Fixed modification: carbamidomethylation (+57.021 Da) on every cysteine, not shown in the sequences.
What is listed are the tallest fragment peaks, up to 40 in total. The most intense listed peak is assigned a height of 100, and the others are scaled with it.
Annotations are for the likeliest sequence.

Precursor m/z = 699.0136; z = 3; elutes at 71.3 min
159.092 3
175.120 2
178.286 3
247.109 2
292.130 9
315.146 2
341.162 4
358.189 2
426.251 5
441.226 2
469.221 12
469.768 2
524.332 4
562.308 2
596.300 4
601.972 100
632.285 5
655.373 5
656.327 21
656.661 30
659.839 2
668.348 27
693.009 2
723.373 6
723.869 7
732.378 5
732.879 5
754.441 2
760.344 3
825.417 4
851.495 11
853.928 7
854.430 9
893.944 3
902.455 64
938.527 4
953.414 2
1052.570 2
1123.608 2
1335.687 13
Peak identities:
175.120 y1
524.332 y4
655.373 y5
754.441 y6
851.495 y7
426.251 y7 2+
938.527 y8
469.768 y8 2+
1052.570 y9
1123.608 y10
562.308 y10 2+
1335.687 y12
668.348 y12 2+
732.378 y13 2+
825.417 y14 2+
853.928 y15 2+
902.455 y16 2+
601.972 y16 3+
656.327 y17 3+
292.130 b3
632.285 b6
760.344 b7
659.839 y12-NH3 2+
723.373 y13-H2O 2+
723.869 y13-NH3 2+
893.944 y16-NH3 2+
693.009 parent-H2O 3+
315.146 internal WQ
341.162 internal PGW
469.221 internal PGWQ
159.092 immonium W
656.661 y17 3+ isotope
732.879 y13 2+ isotope
854.430 y15 2+ isotope
Possible identities:
- GAYPGWQPDANSPVMHLVR, near certain, 99%
Calculated mass: 2094.0105 Da
Mass error: +4.0 ppm
Measured neutral mass: 2094.019 Da
Residues the ladder does not order: G1-A2, P8-D9, H16-V18

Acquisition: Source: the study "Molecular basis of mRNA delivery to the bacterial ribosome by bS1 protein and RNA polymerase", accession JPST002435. Taxon: Escherichia coli. enzyme=trypsin. The measurements used Orbitrap Fusion Lumos as the mass spectrometer and HCD for fragmentation.